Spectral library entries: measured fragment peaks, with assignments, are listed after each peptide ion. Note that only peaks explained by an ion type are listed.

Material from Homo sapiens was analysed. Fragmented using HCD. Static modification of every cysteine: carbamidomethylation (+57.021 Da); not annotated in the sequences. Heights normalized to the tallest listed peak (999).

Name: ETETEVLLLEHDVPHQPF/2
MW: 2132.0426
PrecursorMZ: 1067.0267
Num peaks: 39
213.087 203 b2-18
231.097 153 b2
235.119 605 PH internal
263.139 632 y2
266.125 207 HQ internal
330.165 122 TEV internal
342.129 174 b3-18
360.139 174 b3
363.177 971 PHQ internal
373.187 396 y3-18
391.198 125 y3
443.178 212 b4-18
462.244 129 VPHQ internal
528.259 118 y4
572.220 260 b5-18
590.226 210 b5
625.310 862 y5
671.285 310 b6-18
689.298 295 b6
724.374 185 y6
784.372 274 b7-18
802.384 330 b7
839.402 113 y7
871.935 373 b15^2+
897.451 147 b8-18
915.459 133 b8
926.955 209 b16-18^2+
935.962 649 b16^2+
976.458 287 y8
1105.502 374 y9
1218.584 436 y10
1331.675 373 y11
1391.664 170 b12-18
1409.678 550 b12
1444.771 330 y12
1480.757 161 a13
1508.746 999 b13
1742.852 317 b15
1870.911 186 b16
Match probability: 99%

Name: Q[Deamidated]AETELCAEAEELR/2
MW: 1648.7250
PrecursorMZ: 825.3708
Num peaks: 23
102.055 485 a1
173.092 314 a2
175.119 677 y1
183.076 389 b2-18
201.087 383 b2
213.087 407 ET-18 internal
231.097 336 ET internal
243.134 203 EL internal
259.094 144 EE internal
288.203 515 y2
312.118 249 b3-18
330.130 242 b3
413.167 314 b4-18
417.245 259 y3
617.324 333 y5
746.370 463 y6
817.402 733 y7
960.405 172 y8-17
977.436 999 y8
1090.520 593 y9
1201.556 200 y10-18
1219.555 412 y10
1320.607 264 y11
Match probability: 99%

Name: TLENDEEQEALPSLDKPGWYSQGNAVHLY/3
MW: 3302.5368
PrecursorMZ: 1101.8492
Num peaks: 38
187.144 407 a2
215.139 187 b2
251.150 97 HL internal
329.145 53 QEA internal
344.180 58 b3
359.121 73 END internal
413.204 148 PSLD internal
432.224 255 y3
541.297 209 PSLDK internal
556.227 54 b5-17
573.253 65 b5
746.350 58 y13^2+
773.392 57 y7
810.399 108 y14^2+
970.471 56 y9-18
988.486 108 y9
1007.481 54 y18-18^2+
1007.992 75 y18-17^2+
1016.500 999 y18^2+
1071.423 57 b9-17
1073.041 183 y19^2+
1088.435 59 b9
1108.559 140 y20^2+
1141.458 56 b10-18
1151.554 93 y10
1152.553 96 y10 iso1
1159.457 84 b10
1173.079 92 y21^2+
1228.598 97 y22-17^2+
1237.114 68 y22^2+
1272.550 59 b11
1301.631 127 y23^2+
1366.156 66 y24^2+
1423.652 66 y25^2+
1480.665 66 y26^2+
1491.704 371 y13
1545.212 69 y27^2+
2031.990 146 y18
Match probability: 99%